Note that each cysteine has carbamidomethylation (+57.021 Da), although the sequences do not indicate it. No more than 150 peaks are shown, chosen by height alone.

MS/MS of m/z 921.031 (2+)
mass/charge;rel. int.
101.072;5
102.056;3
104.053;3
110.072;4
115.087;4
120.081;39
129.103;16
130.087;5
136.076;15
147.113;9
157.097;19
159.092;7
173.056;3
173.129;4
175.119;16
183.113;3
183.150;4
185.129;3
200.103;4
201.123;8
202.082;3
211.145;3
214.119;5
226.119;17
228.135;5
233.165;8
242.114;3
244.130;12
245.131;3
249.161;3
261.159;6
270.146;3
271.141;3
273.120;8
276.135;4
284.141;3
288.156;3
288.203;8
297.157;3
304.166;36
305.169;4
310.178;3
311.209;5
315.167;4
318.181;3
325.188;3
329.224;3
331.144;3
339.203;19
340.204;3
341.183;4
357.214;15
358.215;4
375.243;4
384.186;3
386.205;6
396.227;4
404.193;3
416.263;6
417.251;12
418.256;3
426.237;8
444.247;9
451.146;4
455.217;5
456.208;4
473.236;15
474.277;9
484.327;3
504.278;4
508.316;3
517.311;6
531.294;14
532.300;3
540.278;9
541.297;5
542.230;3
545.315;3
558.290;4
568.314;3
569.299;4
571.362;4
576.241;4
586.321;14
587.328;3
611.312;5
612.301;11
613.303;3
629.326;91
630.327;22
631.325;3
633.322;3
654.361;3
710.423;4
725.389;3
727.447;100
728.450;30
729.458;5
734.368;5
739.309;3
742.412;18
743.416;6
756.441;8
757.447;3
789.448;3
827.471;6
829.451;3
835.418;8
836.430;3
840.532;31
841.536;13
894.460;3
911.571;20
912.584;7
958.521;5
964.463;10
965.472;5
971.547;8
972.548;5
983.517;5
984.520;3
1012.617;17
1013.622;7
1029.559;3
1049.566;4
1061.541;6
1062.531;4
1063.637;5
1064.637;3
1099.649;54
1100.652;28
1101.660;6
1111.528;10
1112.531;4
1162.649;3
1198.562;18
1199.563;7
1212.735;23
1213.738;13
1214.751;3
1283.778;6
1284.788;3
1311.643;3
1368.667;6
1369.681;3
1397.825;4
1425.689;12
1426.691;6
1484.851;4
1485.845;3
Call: [Carbamyl]-LSLSNAISTALPLTQLR
Reliability: 0.99
Modified residues: carbamylation on the N-terminus | Formula: C80H141N23O26 | Calculated monoisotopic mass: 1840.0418 Da | Backbone bonds with an ion: 15 of 16 | From protein: Cytoplasmic dynein 1 heavy chain 1 (DYNC1H1, Q14204) | Protein positions: 4575-4591 | Taxon: Homo sapiens | Neutral mass: 1840.047 Da
Assignments: 101.072 (immonium Q); 129.103 (a(1)); 157.097 (b(1)); 173.129 (int SL-CO); 175.119 (y(1)); 183.113 (int SL-H2O); 183.150 (int LP-CO); 185.129 (int AI); 201.123 (int SL); 202.082 (int SN); 211.145 (int LP); 226.119 (b(2)-H2O); 244.130 (b(2)); 245.131 (b(2) 13C); 270.146 (int SLS-H2O); 273.120 (int SNA); 288.156 (int SLS); 288.203 (y(2)); 297.157 (int LSN-H2O); 315.167 (int LSN); 339.203 (b(3)-H2O); 340.204 (b(3)-H2O 13C); 357.214 (b(3)); 358.215 (b(3) 13C); 386.205 (int LSNA); 416.263 (y(3)); 426.237 (b(4)-H2O); 444.247 (b(4)); 517.311 (y(4)); 540.278 (b(5)-H2O); 558.290 (b(5)); 611.312 (b(6)-H2O); 612.301 (b(6)-NH3); 613.303 (b(6)-NH3 13C); 629.326 (b(6)); 630.327 (b(6) 13C); 631.325 (b(6) 13C2); 710.423 (y(6)-NH3); 725.389 (b(7)-NH3); 727.447 (y(6)); 728.450 (y(6) 13C); 729.458 (y(6) 13C2); 742.412 (b(7)); 743.416 (b(7) 13C); 829.451 (b(8)); 840.532 (y(7)); 841.536 (y(7) 13C); 911.571 (y(8)); 983.517 (b(10)-H2O); 984.520 (b(10)-H2O 13C); 1012.617 (y(9)); 1013.622 (y(9) 13C); 1099.649 (y(10)); 1100.652 (y(10) 13C); 1101.660 (y(10) 13C2); 1212.735 (y(11)); 1213.738 (y(11) 13C); 1214.751 (y(11) 13C2); 1283.778 (y(12)); 1284.788 (y(12) 13C); 1397.825 (y(13)); 1484.851 (y(14)); 1485.845 (y(14) 13C)

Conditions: The sample under study is from Homo sapiens. Enzyme used for proteolysis: trypsin. Precursors were fragmented using HCD.